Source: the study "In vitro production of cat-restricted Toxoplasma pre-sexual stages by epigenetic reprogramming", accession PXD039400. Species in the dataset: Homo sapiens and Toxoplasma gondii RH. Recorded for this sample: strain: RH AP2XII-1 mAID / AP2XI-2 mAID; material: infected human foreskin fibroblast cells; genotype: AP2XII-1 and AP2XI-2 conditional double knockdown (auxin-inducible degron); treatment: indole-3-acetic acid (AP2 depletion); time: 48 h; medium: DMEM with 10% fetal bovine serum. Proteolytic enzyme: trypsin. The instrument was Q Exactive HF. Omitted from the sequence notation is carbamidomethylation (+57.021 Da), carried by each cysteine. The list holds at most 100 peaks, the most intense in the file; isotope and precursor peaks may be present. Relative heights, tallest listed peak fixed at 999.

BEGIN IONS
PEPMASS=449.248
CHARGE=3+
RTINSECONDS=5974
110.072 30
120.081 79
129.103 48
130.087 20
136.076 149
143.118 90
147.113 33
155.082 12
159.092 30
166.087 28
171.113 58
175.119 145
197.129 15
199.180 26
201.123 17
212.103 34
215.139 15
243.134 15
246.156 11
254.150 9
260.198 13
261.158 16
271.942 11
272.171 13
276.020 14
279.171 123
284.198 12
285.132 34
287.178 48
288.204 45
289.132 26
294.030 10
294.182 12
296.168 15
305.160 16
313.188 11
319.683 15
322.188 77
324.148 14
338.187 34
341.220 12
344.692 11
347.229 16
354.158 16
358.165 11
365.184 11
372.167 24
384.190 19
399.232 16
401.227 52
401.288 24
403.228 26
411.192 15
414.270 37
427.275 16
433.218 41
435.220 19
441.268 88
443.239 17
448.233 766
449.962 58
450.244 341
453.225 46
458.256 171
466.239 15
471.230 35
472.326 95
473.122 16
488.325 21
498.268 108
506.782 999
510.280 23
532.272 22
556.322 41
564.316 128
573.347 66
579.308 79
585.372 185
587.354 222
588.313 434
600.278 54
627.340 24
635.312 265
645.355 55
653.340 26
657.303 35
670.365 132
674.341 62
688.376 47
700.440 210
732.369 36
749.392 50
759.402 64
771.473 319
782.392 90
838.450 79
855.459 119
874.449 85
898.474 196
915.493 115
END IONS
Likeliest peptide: GIYPNLDELRR [99%]
PTMs: none
Bond coverage: 6 of 10
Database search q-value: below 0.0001
From protein: Rhoptry neck protein RON4 (TGRH88_073840, A0A7J6K3N7)
Residues the ladder does not order: G1-I2, N5-L6, E8-R10
Identified fragments: Imm-Y = 136.08, a2+ = 143.12, b2+ = 171.11, y1+ = 175.12, int(PN) = 212.10, int(EL-CO) = 215.14, int(EL) = 243.13, y4++ = 287.18, y8+++ = 338.19, y5++ = 344.69, y3-NH3+ = 427.28, prec-H2O+++ = 443.24, y7++ = 458.26, y8-NH3++ = 498.27, y8++ = 506.78, y4-NH3+ = 556.32, y4+ = 573.35, y9-H2O++ = 579.31, y9++ = 588.31, y5-H2O+ = 670.37, y5+ = 688.38, y7-NH3+ = 898.47